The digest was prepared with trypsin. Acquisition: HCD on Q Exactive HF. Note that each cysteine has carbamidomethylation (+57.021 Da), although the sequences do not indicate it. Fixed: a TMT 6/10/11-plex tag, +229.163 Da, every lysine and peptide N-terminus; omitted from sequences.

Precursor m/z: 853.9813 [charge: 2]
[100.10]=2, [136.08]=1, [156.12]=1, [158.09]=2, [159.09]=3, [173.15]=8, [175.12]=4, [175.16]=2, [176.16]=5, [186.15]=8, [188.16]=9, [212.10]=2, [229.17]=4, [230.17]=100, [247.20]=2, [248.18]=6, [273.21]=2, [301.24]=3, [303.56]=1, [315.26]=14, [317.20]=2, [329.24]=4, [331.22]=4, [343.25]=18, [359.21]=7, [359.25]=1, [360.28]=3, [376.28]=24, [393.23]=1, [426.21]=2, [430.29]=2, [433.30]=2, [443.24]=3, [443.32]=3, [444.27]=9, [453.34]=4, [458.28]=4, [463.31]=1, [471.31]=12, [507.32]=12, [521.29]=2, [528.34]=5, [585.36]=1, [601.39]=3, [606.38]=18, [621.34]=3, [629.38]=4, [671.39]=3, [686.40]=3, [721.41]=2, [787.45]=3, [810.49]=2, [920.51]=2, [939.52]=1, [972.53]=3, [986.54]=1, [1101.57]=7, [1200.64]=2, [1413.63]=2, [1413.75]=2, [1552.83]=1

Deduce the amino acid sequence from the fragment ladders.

The precursor ion at m/z 853.9813 carries charge 2+, so its neutral mass is 1705.948 Da.

y series from the C-terminal end, starting value H2O + H+ (19.018):
y1 376.28: +357.26 = K(+229.16)
y2 507.32: +131.04 = M
y3 606.38: +99.06 = V
y4 721.41: +115.03 = D
y6 920.51: +199.10 = a gap, perhaps A + Q
Whole peptide (MH+) minus the last y ion: 786.45 = unidentified residues

The b ladder begins at 1.007 (a proton) and is read from the N-terminus:
b1 343.25: +342.24 = L/I with the terminal +229.16
b2 471.31: +128.06 = Q
b3 528.34: +57.03 = G
b4 629.38: +101.04 = T
b5 686.40: +57.02 = G
b6 787.45: +101.05 = T
b8 986.54: +199.09 = a gap, perhaps A + Q
b9 1101.57: +115.03 = D
b10 1200.64: +99.07 = V
Remainder from the last b ion to MH+ minus water: 488.30 = a gap, perhaps K(+229.16) + M

Result: LQGTGT[199.09 Da]DVMK, incomplete where a mass is shown. Leu and Ile weigh the same, so both are written L.

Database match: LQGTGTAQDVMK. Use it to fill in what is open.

199.09: AQ, 199.096 by calculation
Peptide mass: 1705.944 Da (calculated).

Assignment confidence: 0.99
Assignments: y1 +K at 376.28 | y2 +M at 507.32 | y3 +V at 606.38 | y4 +D at 721.41 | y6 +AQ at 920.51 | b1 +L at 343.25 | b2 +Q at 471.31 | b3 +G at 528.34 | b4 +T at 629.38 | b5 +G at 686.40 | b6 +T at 787.45 | b8 +AQ at 986.54 | b9 +D at 1101.57 | b10 +V at 1200.64 | y1-NH3 at 359.25 | a1 at 315.26 | a2 at 443.32 | a4 at 601.39 | tag ion at 230.17